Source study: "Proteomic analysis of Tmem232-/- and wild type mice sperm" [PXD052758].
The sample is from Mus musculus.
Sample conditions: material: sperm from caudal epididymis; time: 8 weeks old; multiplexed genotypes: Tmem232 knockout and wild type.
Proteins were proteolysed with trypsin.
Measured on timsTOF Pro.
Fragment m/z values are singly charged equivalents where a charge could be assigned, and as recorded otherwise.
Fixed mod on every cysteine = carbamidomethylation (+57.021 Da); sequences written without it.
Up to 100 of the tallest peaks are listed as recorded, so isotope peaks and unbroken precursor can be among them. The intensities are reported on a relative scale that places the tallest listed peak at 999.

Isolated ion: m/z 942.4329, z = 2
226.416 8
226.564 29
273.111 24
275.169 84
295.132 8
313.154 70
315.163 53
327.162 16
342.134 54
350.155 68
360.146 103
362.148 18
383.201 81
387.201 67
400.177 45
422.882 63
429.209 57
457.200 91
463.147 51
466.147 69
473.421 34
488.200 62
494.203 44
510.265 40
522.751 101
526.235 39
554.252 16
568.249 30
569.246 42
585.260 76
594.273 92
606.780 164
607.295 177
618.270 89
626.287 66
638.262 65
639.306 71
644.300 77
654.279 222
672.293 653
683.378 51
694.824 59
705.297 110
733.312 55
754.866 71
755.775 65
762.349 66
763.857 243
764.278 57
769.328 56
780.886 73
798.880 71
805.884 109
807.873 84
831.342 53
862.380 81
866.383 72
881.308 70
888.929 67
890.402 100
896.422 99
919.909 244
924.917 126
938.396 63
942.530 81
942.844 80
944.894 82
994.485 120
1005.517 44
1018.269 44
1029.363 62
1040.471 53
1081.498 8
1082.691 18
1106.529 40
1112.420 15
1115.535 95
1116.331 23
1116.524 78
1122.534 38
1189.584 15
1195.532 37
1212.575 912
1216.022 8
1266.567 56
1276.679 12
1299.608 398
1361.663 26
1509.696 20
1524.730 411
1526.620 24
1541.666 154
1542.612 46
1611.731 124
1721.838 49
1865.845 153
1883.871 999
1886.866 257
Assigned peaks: 275.169: y2 +QK; 762.349: y6; 890.402: y7 +Q; 1115.535: y10 +PGA; 1212.575: y11 +P; 606.780: y11^2+; 1299.608: y12 +S; 1524.730: y14 +PQ; 1611.731: y15 +S; 360.146: b4; 457.200: b5 +P; 585.260: b6 +Q; 672.293: b7 +S; 866.383: b9 +PP; 1122.534: b12 +GAQ; 1195.532: y11-NH3; 342.134: b4-H2O; 654.279: b7-H2O; 429.209: a5; 644.300: a7
Putative peptide: GSQSPQSPPGAQGNW[Oxidation]NQK
Confidence: 0.65
Measured neutral mass: 1882.851 Da